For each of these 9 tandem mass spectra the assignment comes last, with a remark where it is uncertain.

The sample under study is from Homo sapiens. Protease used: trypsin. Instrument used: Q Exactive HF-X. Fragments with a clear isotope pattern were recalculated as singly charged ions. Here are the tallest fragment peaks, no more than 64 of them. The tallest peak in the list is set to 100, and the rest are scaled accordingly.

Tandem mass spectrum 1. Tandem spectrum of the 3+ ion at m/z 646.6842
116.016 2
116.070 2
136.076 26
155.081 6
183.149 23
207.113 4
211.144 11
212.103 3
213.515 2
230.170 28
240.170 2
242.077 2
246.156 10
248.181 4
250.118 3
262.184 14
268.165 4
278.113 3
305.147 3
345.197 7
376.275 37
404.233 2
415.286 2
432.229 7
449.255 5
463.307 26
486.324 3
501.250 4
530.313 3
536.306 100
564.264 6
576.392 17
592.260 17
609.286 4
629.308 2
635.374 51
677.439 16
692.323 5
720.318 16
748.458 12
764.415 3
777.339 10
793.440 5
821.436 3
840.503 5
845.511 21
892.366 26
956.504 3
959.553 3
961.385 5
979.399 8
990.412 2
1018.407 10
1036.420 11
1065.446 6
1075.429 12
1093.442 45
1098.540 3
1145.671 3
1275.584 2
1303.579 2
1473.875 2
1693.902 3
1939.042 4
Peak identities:
376.275: y1 +K[TMT6plex]
463.307: y2 +S
576.392: y3 +L
677.439: y4 +T
840.503: y5 +Y
764.415: b5
821.436: b6 +G
1098.540: b8 +YN
207.113: a2
793.440: a6
136.076: Imm-Y
230.170: cleaved tag
Candidate peptides: {"YAGK[TMT6plex]DGYNYTLSK[TMT6plex]": "99%"}
Monoisotopic mass: 1937.0300 Da
Precursor error: +0.4 ppm
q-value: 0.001
From protein: Protein S100-A11 (S100A11, P31949)
Residues the ladder does not order: Y1-D5, Y7-N8

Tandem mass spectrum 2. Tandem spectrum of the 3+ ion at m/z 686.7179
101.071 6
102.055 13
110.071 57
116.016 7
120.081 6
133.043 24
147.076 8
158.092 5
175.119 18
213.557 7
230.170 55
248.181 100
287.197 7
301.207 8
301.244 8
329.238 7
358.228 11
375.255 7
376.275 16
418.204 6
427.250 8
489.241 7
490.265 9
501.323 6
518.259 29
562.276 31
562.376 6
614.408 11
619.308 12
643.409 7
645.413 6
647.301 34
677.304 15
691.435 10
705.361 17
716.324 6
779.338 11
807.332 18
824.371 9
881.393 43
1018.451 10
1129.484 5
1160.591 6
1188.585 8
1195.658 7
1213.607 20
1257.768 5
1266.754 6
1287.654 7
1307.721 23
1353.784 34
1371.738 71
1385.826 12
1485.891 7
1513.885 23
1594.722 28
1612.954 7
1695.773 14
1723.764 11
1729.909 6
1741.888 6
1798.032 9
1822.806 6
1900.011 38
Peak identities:
376.275: y1 +K[TMT6plex]
691.435: y4 +PAF
1266.754: y9
1353.784: y10 +S
1729.909: y14
329.238: b1 +[TMT6plex]-V
705.361: b5
301.244: a1
101.071: Imm-Q
120.081: Imm-F
230.170: cleaved tag
Candidate peptides: {"[TMT6plex]-VSSSDSPPRPQPAFK[TMT6plex]": "50%"}

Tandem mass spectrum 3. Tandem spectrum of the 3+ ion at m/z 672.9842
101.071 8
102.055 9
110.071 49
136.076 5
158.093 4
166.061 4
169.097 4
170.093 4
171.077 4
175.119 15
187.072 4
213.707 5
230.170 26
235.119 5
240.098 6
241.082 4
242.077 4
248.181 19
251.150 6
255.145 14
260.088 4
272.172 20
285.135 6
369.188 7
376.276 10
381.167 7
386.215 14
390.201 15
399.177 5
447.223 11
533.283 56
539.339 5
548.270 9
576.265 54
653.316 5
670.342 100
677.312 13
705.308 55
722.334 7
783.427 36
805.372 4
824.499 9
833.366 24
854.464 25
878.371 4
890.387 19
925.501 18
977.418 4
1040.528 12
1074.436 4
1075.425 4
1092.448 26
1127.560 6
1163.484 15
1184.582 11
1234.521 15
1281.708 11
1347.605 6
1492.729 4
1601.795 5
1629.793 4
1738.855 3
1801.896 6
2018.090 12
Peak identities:
175.119: y1 +R
272.172: y2 +P
386.215: y3 +N
533.283: y4 +F
670.342: y5 +H
783.427: y6 +L
854.464: y7 +A
925.501: y8 +A
1040.528: y9 +D
1127.560: y10 +S
1184.582: y11 +G
390.201: b1 +[TMT6plex]-C[Carbamidomethyl]
447.223: b2 +G
576.265: b3 +E
705.308: b4 +E
833.366: b5 +Q
890.387: b6 +G
977.418: b7 +S
1092.448: b8 +D
1163.484: b9 +A
1234.521: b10 +A
1347.605: b11 +L
158.093: y1-NH3
255.145: y2-NH3
369.188: y3-NH3
653.316: y5-NH3
805.372: y15-H2O++
1074.436: b8-H2O
1075.425: b8-NH3
548.270: a3
677.312: a4
187.072: internal GE
242.077: internal GSD-H2O
251.150: internal LH
260.088: internal GSD
285.135: internal HF
399.177: internal HFN
101.071: Imm-Q
102.055: Imm-E
110.071: Imm-H
230.170: cleaved tag
Candidate peptides: {"[TMT6plex]-C[Carbamidomethyl]GEEQGSDAALHFNPR": "99%"}
Monoisotopic mass: 2015.9322 Da
Precursor error: -0.7 ppm
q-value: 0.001
From protein: Galectin-7 (LGALS7, P47929)
Specificity: one end was not made by the enzyme
Residues the ladder does not order: none

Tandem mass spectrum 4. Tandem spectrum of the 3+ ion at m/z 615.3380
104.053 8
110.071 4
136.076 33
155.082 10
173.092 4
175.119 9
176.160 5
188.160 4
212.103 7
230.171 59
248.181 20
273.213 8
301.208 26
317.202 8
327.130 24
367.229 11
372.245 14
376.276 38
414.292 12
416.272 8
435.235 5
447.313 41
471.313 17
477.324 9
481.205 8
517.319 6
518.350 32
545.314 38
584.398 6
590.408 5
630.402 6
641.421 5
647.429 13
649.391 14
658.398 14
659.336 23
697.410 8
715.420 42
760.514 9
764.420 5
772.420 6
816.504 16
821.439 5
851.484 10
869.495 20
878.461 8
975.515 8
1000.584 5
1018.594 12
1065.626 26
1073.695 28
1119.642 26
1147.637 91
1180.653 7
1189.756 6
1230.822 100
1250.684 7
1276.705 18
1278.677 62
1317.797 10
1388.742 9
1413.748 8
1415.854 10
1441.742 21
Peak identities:
376.276: y1 +K[TMT6plex]
447.313: y2 +A
518.350: y3 +A
649.391: y4 +M
764.420: y5 +D
821.439: y6 +G
878.461: y7 +G
975.515: y8 +P
317.202: b1 +[TMT6plex]-S
416.272: b2 +V
545.314: b3 +E
658.398: b4 +L
715.420: b5 +G
869.495: b7 +PG
697.410: b5-H2O
851.484: b7-H2O
517.319: a3
630.402: a4
212.103: internal GPG
327.130: internal PGGD
481.205: internal PGPGGD
104.053: Imm-M
230.171: cleaved tag
Candidate peptides: {"[TMT6plex]-SVELGPGPGGDMAAK[TMT6plex]": "99%"}
Monoisotopic mass: 1842.9915 Da
Precursor error: +0.3 ppm
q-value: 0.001
From protein: Potassium-transporting ATPase alpha chain 1 (ATP4A, P20648)
Specificity: one end was not made by the enzyme
Residues the ladder does not order: P6-G7

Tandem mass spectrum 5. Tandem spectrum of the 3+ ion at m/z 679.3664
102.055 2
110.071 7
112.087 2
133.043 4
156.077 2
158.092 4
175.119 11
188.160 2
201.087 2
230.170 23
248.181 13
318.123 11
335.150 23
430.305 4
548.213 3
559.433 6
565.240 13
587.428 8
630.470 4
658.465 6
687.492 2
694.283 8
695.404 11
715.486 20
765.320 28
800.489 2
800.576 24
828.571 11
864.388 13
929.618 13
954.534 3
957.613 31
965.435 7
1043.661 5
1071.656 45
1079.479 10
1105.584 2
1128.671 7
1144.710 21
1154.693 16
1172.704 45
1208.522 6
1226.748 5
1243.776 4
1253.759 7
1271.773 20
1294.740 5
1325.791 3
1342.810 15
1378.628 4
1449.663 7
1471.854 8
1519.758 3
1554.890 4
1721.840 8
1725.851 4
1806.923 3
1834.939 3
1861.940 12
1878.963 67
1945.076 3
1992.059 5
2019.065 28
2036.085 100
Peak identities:
175.119: y1 +R
335.150: y2 +C[Carbamidomethyl]
565.240: y4 +TE
694.283: y5 +E
765.320: y6 +A
864.388: y7 +V
965.435: y8 +T
1079.479: y9 +N
1208.522: y10 +E
1378.628: y12 +GL
1449.663: y13 +A
587.428: b1 +[TMT6plex]-K[TMT6plex]
658.465: b2 +A
715.486: b3 +G
828.571: b4 +L
957.613: b5 +E
1071.656: b6 +N
1172.704: b7 +T
1271.773: b8 +V
1342.810: b9 +A
1471.854: b10 +E
158.092: y1-NH3
318.123: y2-NH3
548.213: y4-NH3
1154.693: b7-H2O
1253.759: b8-H2O
1325.791: b9-NH3
1554.890: b11-H2O
559.433: a1
630.470: a2
687.492: a3
800.576: a4
929.618: a5
1043.661: a6
1144.710: a7
1243.776: a8
2036.085: parent
201.087: internal AE
102.055: Imm-E
112.087: Imm-R-NH3
133.043: Imm-C(cam)
230.170: cleaved tag
Candidate peptides: {"[TMT6plex]-K[TMT6plex]AGLENTVAETEC[Carbamidomethyl]R": "99%"}
Monoisotopic mass: 2035.0774 Da
Precursor error: -0.0 ppm
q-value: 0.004
From protein: Keratin, type I cytoskeletal 13 (KRT13, P13646)
Specificity: one end was not made by the enzyme
Residues the ladder does not order: T11-E12

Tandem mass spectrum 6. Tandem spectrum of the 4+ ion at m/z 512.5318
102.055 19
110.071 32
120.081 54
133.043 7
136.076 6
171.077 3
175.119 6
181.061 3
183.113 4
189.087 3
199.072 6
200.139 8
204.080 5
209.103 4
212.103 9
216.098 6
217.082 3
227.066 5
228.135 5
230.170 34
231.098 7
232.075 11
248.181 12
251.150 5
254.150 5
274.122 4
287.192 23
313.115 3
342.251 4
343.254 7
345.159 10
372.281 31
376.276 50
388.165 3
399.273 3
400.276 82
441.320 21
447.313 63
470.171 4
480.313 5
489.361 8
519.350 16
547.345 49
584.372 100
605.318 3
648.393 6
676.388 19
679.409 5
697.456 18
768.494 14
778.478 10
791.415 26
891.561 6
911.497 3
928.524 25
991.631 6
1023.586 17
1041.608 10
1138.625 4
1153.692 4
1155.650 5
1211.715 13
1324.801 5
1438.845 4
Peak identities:
376.276: y1 +K[TMT6plex]
447.313: y2 +A
584.372: y3 +H
697.456: y4 +I
768.494: y5 +A
928.524: y6 +C[Carbamidomethyl]
1041.608: y7 +L
1155.650: y8 +N
287.192: b1 +[TMT6plex]-G
400.276: b2 +L
547.345: b3 +F
676.388: b4 +E
791.415: b5 +D
911.497: y6-NH3
1138.625: y8-NH3
372.281: a2
519.350: a3
648.393: a4
189.087: internal DT-CO
199.072: internal DT-H2O
200.139: internal NL-CO
204.080: internal C[Carbamidomethyl]A-CO
209.103: internal HA
216.098: internal TN
217.082: internal DT
228.135: internal NL
232.075: internal C[Carbamidomethyl]A
251.150: internal IH
274.122: internal LC[Carbamidomethyl]
345.159: internal LC[Carbamidomethyl]A
388.165: internal NLC[Carbamidomethyl]
102.055: Imm-E
110.071: Imm-H
120.081: Imm-F
133.043: Imm-C(cam)
230.170: cleaved tag
Candidate peptides: {"[TMT6plex]-GLFEDTNLC[Carbamidomethyl]AIHAK[TMT6plex]": "99%"}
Monoisotopic mass: 2046.0974 Da
Precursor error: +0.3 ppm
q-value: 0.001
Specificity: one end was not made by the enzyme
Residues the ladder does not order: none

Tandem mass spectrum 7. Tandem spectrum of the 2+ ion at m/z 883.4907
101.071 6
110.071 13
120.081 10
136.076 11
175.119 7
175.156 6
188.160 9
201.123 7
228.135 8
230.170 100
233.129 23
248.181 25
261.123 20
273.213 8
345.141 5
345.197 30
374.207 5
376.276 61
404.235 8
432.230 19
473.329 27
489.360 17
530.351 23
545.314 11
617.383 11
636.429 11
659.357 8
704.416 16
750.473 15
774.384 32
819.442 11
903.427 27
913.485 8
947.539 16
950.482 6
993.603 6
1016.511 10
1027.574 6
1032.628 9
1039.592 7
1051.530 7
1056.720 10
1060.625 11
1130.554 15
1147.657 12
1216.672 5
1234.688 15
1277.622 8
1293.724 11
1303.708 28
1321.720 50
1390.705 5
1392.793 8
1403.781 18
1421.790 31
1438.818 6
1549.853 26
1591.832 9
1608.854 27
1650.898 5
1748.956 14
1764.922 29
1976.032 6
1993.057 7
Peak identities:
376.276: y1 +K[TMT6plex]
489.360: y2 +L
636.429: y3 +F
750.473: y4 +N
1421.790: y10
345.197: b1 +[TMT6plex]-D
432.230: b2 +S
545.314: b3 +L
659.357: b4 +N
774.384: b5 +D
903.427: b6 +E
1016.511: b7 +I
1130.554: b8 +N
1277.622: b9 +F
1390.705: b10 +L
1403.781: y10-H2O
404.235: a2
120.081: Imm-F
230.170: cleaved tag
Candidate peptides: {"[TMT6plex]-DSLNDEINFLK[TMT6plex]": "99%"}
Monoisotopic mass: 1764.9664 Da
Precursor error: +0.3 ppm
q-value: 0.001
From protein: Keratin, type II cytoskeletal 4 (KRT4, P19013)
Specificity: one end was not made by the enzyme
Residues the ladder does not order: none

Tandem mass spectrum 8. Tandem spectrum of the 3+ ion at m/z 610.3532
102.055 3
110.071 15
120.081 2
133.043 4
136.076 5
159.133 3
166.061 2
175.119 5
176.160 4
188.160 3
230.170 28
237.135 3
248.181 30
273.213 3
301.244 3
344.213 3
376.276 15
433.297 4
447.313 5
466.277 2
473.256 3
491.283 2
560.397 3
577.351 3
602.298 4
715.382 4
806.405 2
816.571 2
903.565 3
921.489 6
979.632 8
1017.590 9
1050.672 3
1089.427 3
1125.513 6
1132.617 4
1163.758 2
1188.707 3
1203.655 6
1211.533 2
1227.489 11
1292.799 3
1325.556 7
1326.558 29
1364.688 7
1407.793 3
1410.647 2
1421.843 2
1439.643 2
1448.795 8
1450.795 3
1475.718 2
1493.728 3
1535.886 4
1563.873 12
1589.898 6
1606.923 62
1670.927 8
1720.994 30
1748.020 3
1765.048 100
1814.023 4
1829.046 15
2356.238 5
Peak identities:
376.276: y1 +K[TMT6plex]
344.213: b1 +[TMT6plex]-N
473.256: b2 +E
602.298: b3 +E
715.382: b4 +L
816.571: y3-CH4SO
979.632: y4-CH4SO
1050.672: y5-CH4SO
1163.758: y6-CH4SO
1292.799: y7-CH4SO
1421.843: y8-CH4SO
1829.046: parent
102.055: Imm-E
136.076: Imm-Y
230.170: cleaved tag
Candidate peptides: {"[TMT6plex]-NEELAYM[Oxidation]K[TMT6plex]K[TMT6plex]": "65%"}

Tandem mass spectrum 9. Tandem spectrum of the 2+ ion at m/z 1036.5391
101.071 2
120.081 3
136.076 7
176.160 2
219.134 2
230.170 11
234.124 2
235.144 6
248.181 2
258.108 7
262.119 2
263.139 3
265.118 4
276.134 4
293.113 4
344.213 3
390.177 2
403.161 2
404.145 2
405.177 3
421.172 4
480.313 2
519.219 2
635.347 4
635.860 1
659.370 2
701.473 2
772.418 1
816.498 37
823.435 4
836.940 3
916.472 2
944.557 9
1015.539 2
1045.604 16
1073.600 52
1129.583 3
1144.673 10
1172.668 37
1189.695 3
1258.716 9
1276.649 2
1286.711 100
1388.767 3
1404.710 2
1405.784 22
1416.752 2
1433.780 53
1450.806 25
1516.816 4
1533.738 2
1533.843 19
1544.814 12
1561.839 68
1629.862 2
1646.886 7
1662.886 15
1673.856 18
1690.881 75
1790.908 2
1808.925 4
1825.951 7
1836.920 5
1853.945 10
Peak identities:
219.134: y2 +VT
344.213: b1 +[TMT6plex]-N
701.473: b2 +K[TMT6plex]
816.498: b3 +D
944.557: b4 +Q
1073.600: b5 +E
1172.668: b6 +V
1286.711: b7 +N
1433.780: b8 +F
1561.839: b9 +Q
1690.881: b10 +E
1853.945: b11 +Y
635.347: b7-NH3++
1416.752: b8-NH3
1544.814: b9-NH3
772.418: b9-H2O++
1673.856: b10-NH3
836.940: b10-H2O++
1836.920: b11-NH3
1045.604: a5
1144.673: a6
1258.716: a7
1405.784: a8
1533.843: a9
1662.886: a10
1825.951: a11
234.124: internal NF-CO
235.144: internal YV-CO
258.108: internal QE
262.119: internal NF
263.139: internal YV
265.118: internal EY-CO
276.134: internal FQ
293.113: internal EY
390.177: internal NFQ
403.161: internal QEY-H2O
405.177: internal FQE
421.172: internal QEY
519.219: internal NFQE
101.071: Imm-Q
120.081: Imm-F
136.076: Imm-Y
230.170: cleaved tag
Candidate peptides: {"[TMT6plex]-NK[TMT6plex]DQEVNFQEYVT": "99%"}
Monoisotopic mass: 2071.0628 Da
Precursor error: +0.4 ppm
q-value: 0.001
From protein: Protein S100-A6 (S100A6, P06703)
Specificity: one end was not made by the enzyme
Residues the ladder does not order: V12-T13